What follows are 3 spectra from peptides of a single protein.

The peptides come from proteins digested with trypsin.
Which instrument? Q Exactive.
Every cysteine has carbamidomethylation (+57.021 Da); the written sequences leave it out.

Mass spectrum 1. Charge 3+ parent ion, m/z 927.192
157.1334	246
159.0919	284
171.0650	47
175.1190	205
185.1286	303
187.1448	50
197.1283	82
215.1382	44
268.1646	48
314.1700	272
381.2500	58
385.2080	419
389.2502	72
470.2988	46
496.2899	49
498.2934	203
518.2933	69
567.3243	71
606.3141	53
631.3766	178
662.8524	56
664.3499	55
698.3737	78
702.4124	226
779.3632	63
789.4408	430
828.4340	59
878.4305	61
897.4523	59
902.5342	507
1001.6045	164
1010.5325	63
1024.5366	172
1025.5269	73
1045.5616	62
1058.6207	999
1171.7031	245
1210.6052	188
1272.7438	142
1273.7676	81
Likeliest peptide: ALEAINTDPVWLALTLGVISALETLR [99%]
Fragment matches: 157.1334 (a2), 159.0919 (imm(W)), 175.1190 (y1), 185.1286 (b2), 187.1448 (int LT-CO), 197.1283 (int PV), 215.1382 (int LT), 314.1700 (b3), 385.2080 (b4), 389.2502 (y3), 470.2988 (a5), 496.2899 (int PVWL), 498.2934 (b5), 518.2933 (y4), 631.3766 (y5), 702.4124 (y6), 789.4408 (y7), 902.5342 (y8), 1001.6045 (y9), 1024.5366 (b10), 1058.6207 (y10), 1171.7031 (y11), 1210.6052 (b11), 1272.7438 (y12)

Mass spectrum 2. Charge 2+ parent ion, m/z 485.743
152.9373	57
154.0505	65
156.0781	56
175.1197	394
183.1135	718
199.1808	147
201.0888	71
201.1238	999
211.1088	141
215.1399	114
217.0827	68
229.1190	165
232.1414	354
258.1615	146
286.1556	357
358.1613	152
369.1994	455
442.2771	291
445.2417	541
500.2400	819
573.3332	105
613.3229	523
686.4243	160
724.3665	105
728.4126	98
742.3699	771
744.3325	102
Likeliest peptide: EVEIMHGR [99%]
Fragment matches: 175.1197 (y1), 201.1238 (a2), 211.1088 (b2-H2O), 229.1190 (b2), 232.1414 (y2), 358.1613 (b3), 369.1994 (y3), 500.2400 (y4), 613.3229 (y5), 724.3665 (y6-H2O), 742.3699 (y6)

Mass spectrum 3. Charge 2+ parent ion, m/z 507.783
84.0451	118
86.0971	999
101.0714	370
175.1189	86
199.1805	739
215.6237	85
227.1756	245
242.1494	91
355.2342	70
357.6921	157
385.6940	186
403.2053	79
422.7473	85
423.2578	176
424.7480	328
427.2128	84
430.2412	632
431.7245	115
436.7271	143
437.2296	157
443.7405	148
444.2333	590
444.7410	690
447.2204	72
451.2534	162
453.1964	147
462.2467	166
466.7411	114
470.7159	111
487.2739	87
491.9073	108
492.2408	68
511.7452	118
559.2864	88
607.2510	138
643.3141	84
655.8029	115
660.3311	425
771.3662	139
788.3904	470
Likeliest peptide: LLQTEPGTR [99%]
Fragment matches: 84.0451 (imm(E-H2O)), 86.0971 (imm(L/I)), 101.0714 (imm(Q)), 175.1189 (y1), 199.1805 (a2), 215.6237 (y4 2+), 227.1756 (b2), 242.1494 (int LQ), 355.2342 (b3), 385.6940 (y7-H2O 2+), 430.2412 (y4), 559.2864 (y5), 660.3311 (y6), 771.3662 (y7-NH3), 788.3904 (y7)

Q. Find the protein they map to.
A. Fucoxanthin chlorophyll a/c protein-LI818 clade (Lhcx6_1, B5YLU3, Thalassiosira pseudonana).

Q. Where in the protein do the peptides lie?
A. EVEIMHGR (64-71), ALEAINTDPVWLALTLGVISALETLR (103-128), LLQTEPGTR (129-137).

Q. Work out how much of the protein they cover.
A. The covered part amounts to 43 of 199 residues (22%).